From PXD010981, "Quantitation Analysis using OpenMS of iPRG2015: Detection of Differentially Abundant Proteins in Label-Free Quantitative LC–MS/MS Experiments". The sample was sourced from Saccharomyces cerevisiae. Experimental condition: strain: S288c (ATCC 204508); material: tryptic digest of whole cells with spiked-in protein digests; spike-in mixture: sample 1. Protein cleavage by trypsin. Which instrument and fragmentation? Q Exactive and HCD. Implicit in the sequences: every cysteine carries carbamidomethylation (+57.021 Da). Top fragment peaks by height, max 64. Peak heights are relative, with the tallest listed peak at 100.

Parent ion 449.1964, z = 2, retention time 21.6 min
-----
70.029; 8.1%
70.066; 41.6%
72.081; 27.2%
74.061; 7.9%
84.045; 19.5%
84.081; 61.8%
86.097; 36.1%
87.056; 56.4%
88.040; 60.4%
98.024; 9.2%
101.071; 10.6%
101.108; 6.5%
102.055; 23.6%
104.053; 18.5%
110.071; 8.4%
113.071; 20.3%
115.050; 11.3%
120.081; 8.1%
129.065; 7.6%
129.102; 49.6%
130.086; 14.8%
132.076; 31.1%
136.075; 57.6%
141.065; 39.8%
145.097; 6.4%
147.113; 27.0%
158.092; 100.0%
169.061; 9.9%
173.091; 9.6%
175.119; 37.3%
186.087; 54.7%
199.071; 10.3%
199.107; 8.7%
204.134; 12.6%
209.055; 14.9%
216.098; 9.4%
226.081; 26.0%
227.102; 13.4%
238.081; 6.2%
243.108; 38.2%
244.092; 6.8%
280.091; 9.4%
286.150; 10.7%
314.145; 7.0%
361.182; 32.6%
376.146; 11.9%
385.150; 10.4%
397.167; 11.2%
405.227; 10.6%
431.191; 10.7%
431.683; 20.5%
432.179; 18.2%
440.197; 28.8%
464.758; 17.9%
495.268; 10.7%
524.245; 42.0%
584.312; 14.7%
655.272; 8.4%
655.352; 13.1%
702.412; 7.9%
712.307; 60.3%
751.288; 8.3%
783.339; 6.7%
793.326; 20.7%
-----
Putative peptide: NAGMYGER
Estimated confidence: confident
Not ruled out: none in contention
Modifications: none | Chemical formula: C36H56N12O13S | Theoretical neutral mass: 896.3811 Da | Precursor error: -3.1 ppm | Intensity explained: 43% | Bond coverage: 6 of 7 | Protein's organism: Saccharomyces cerevisiae | Measured neutral mass: 896.378 Da | Stretches of unproven order: G6-E7
Ion assignments:
-----
70.029; 8.1% = ?
70.066; 41.6% = ?
72.081; 27.2% = ?
74.061; 7.9% = ?
84.045; 19.5% = immonium E-H2O
84.081; 61.8% = ?
86.097; 36.1% = ?
87.056; 56.4% = a(1)
88.040; 60.4% = ?
98.024; 9.2% = ?
101.071; 10.6% = int. AG-CO
101.108; 6.5% = ?
102.055; 23.6% = immonium E
104.053; 18.5% = immonium M
110.071; 8.4% = ?
113.071; 20.3% = ?
115.050; 11.3% = ?
120.081; 8.1% = ?
129.065; 7.6% = int. AG
129.102; 49.6% = ?
130.086; 14.8% = ?
132.076; 31.1% = ?
136.075; 57.6% = immonium Y
141.065; 39.8% = ?
145.097; 6.4% = ?
147.113; 27.0% = ?
158.092; 100.0% = a(2)
169.061; 9.9% = b(2)-NH3
173.091; 9.6% = ?
175.119; 37.3% = y(1)
186.087; 54.7% = b(2)
199.071; 10.3% = ?
199.107; 8.7% = ?
204.134; 12.6% = ?
209.055; 14.9% = ?
216.098; 9.4% = ?
226.081; 26.0% = b(3)-NH3
227.102; 13.4% = ?
238.081; 6.2% = ?
243.108; 38.2% = b(3)
244.092; 6.8% = ?
280.091; 9.4% = ?
286.150; 10.7% = y(2)-H2O
314.145; 7.0% = ?
361.182; 32.6% = y(3)
376.146; 11.9% = ?
385.150; 10.4% = ?
397.167; 11.2% = ?
405.227; 10.6% = ?
431.191; 10.7% = ?
431.683; 20.5% = ?
432.179; 18.2% = ?
440.197; 28.8% = ?
464.758; 17.9% = ?
495.268; 10.7% = ?
524.245; 42.0% = y(4)
584.312; 14.7% = ?
655.272; 8.4% = ?
655.352; 13.1% = ?
702.412; 7.9% = ?
712.307; 60.3% = y(6)
751.288; 8.3% = ?
783.339; 6.7% = y(7)
793.326; 20.7% = ?
-----